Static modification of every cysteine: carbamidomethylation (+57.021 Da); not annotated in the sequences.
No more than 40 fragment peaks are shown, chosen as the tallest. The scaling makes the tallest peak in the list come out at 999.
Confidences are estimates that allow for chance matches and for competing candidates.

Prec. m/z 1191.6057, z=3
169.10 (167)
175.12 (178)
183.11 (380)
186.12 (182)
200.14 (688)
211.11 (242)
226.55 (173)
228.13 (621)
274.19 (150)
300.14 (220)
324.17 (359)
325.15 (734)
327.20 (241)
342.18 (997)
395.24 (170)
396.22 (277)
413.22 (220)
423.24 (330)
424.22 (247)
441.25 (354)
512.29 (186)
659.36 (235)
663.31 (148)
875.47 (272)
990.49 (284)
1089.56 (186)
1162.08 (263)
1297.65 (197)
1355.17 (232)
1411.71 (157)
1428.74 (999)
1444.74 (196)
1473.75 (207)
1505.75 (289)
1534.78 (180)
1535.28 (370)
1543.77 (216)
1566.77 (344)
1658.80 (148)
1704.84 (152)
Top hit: QVNVPAM[Oxidation]IVFINKVDMVDDPELVDLVEMEVR
Estimated confidence: 0.50
Not ruled out: QVNVPAMIVFINKVDM[Oxidation]VDDPELVDLVEMEVR 0.35
Taxon: Fervidobacterium pennivorans
Marked peaks (first sequence): {"y1": 175.12, "y2": 274.19, "y5": 663.31, "y7": 875.47, "y8": 990.49, "y9": 1089.56, "y12": 1428.74, "y13": 1543.77, "y14": 1658.80, "y27^2": 1566.77, "b2": 228.13, "b3": 342.18, "b4": 441.25, "y12-17": 1411.71, "y25-18^2": 1473.75, "b2-17": 211.11, "b3-18": 324.17, "b3-17": 325.15, "b4-18": 423.24, "b4-17": 424.22, "a2": 200.14, "PA internal": 169.10}

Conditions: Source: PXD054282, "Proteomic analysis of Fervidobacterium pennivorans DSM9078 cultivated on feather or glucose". The sample was taken from Fervidobacterium pennivorans DSM 9078. Recorded for this sample: strain: DSM 9078; genome: CP003260. The sample was digested using trypsin. Data were collected on Orbitrap Exploris 480.